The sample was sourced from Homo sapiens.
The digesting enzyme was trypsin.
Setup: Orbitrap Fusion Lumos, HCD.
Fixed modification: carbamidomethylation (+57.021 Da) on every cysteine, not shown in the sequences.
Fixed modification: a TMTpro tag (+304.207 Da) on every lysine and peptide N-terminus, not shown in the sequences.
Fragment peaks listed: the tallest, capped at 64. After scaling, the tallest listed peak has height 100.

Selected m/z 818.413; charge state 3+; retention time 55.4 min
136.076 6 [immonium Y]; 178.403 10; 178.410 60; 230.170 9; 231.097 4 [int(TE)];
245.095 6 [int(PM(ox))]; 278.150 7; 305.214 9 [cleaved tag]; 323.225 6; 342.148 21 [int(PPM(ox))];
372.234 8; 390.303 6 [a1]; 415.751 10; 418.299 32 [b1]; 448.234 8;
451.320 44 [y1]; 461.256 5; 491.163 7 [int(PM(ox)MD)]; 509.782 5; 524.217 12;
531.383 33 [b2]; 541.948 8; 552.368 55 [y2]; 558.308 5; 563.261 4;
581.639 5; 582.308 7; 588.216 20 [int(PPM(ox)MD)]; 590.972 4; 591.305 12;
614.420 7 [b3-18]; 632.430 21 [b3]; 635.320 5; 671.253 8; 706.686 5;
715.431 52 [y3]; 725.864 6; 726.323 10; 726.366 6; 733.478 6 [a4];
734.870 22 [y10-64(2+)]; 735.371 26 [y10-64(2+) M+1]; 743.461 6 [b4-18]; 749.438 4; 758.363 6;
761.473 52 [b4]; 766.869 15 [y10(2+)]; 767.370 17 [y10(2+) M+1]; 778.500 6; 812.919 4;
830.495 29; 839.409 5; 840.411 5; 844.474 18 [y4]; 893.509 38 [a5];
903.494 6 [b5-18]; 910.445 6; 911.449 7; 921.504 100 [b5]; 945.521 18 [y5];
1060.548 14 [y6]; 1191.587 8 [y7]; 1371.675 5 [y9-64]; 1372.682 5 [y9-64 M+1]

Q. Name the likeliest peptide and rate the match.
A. LLTECPPM(ox)MDTEYTK
Conf.: very likely, 90%
Close rivals: LLTECPPMM(ox)DTEYTK (long shot, 10%)
The fragments leave the site open.

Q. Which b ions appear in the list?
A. b1, b2, b3, b4 and b5.

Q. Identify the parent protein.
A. Exportin-2 (CSE1L, P55060), residues 849 to 863.

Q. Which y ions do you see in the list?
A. y1, y2, y3, y4, y5, y6, y7 and y10.